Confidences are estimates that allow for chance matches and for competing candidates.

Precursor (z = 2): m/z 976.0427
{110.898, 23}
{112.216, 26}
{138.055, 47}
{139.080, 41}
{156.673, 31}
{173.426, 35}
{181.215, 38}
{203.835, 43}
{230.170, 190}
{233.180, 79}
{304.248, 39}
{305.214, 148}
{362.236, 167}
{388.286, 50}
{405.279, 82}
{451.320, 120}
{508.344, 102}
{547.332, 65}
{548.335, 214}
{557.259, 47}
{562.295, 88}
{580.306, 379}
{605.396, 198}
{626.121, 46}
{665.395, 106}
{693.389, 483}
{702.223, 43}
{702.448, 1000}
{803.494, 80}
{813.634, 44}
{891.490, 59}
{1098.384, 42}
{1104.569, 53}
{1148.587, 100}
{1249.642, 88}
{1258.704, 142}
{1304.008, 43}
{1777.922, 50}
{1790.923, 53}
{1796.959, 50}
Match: [TMTpro]-GW[Dioxidation]IPTQETPPGK[TMTpro]
Assignment confidence: 0.90
Modifications: a TMTpro tag on the N-terminus, dioxidation on W2 and a TMTpro tag on K12; Monoisotopic mass: 1950.0708 Da; Precursor mass error: +0.0 ppm; Share of listed intensity explained: 70%; Bond coverage: 9 of 11; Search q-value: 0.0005; Source protein: Specifically androgen-regulated gene protein (Sarg, Q8BI29); Location: 426-437; Organism: Mus musculus; Neutral mass: 1950.071 Da
Fragment annotation: 451.320 -> y1; 508.344 -> y2; 605.396 -> y3; 702.448 -> y4; 803.494 -> y5; 1258.704 -> y9; 362.236 -> b1; 580.306 -> b2; 693.389 -> b3; 891.490 -> b5; 1148.587 -> b7; 1249.642 -> b8; 562.295 -> b2-H2O; 665.395 -> a3; 557.259 -> int PTQET; 305.214 -> tag ion

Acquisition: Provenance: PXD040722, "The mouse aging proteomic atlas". The sample comes from Mus musculus. Peptides were generated by digestion with trypsin. Spectrometer: Orbitrap Fusion Lumos.